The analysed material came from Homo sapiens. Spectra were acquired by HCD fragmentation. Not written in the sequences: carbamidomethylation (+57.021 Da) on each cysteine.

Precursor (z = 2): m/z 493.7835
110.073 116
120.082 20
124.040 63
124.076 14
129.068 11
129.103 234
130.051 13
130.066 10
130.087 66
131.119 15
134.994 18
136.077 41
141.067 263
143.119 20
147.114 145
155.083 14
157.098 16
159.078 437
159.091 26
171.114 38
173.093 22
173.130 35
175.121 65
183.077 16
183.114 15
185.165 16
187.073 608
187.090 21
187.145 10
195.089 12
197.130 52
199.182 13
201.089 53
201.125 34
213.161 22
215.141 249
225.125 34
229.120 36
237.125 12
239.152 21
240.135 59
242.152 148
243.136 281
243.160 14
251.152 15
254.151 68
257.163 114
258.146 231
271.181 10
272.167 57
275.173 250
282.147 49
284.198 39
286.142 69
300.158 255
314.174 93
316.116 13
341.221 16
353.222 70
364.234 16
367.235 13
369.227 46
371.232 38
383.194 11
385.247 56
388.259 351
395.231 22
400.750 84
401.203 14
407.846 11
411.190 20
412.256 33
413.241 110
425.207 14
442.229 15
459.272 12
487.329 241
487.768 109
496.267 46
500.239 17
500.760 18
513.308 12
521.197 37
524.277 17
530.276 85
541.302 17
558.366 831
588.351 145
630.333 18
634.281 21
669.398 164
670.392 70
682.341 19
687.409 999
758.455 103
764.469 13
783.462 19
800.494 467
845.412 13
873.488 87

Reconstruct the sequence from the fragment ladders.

In neutral form, the 2+ precursor at m/z 493.7835 has a mass of 985.552 Da.

y ions in order from the C-terminus, measured from water plus a proton (19.018):
y1 147.114: +128.096 = K
y2 275.173: +128.059 = Q
y3 388.259: +113.086 = L/I
y4 487.329: +99.070 = V
y5 558.366: +71.037 = A
y6 687.409: +129.043 = E
y7 800.494: +113.085 = L/I
From the final y ion to the whole peptide (MH+): 186.07 = a gap consistent with W, or A + D, or E + G

b fragments, read from the N-terminus, starting with one proton (1.007):
b(n) 187.073: +186.066 = a gap consistent with W, or A + D, or E + G
b(n) 300.158: +113.085 = L/I
b(n) 500.239: +200.081 = a gap consistent with A + E

Reading, N- to C-terminus: <186.066>LEAVLQK (unresolved stretches are given as masses). I and L are not distinguished.

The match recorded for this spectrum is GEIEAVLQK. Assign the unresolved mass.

Gap 186.066 -> GE (186.064)
Whole peptide: calculated 985.544 Da, measured 985.552.

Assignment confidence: near certain
Peak annotations:
y6 687.409
y5 558.366
b2 187.073
y7 800.494
a2 159.078
y3 388.259
internal EI 243.136
b3 300.158
y2 275.173
internal EI-CO 215.141
y4 487.329
y1-H2O 129.103
y2-NH3 258.146
y6-H2O 669.398
internal LQ 242.152
y1 147.114
y2-H2O 257.163
internal IEAV 413.241
internal IEA 314.174
y7++ 400.750
y1-NH3 130.087
internal EA 201.089
b3-H2O 282.147
internal AVL 284.198
y3-NH3 371.232
internal AV 171.114
internal EI-H2O 225.125
internal AVLQ 412.256
internal EA-CO 173.093
internal VL 213.161
b4-H2O 411.190
internal AV-CO 143.119
y7-NH3 783.462
b5 500.239
internal VLQ 341.221
internal EA-H2O 183.077
internal VL-CO 185.165